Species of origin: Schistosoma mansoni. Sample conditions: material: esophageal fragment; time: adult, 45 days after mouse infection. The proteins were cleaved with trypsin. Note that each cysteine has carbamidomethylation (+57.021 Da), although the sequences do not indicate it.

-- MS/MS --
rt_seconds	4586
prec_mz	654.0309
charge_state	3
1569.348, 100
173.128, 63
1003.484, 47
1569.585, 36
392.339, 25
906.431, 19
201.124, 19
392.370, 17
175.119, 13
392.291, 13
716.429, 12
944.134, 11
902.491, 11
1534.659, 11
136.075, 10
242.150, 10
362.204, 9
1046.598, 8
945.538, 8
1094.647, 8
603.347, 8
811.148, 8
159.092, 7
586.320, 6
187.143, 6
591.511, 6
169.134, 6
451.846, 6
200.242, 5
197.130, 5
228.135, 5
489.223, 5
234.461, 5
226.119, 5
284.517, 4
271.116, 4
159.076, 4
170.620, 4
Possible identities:
#1 SIMDLQLLTGTAIQISQK, high, 90%
PTMs: none
Matched intensity: 23%
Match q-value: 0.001
Neutral mass: 1959.071 Da
What each peak is: a(2) = 173.128, b(2) = 201.124, y(3) = 362.204, y(5)-NH3 = 586.320, y(5) = 603.347, y(6) = 716.429, y(9) = 945.538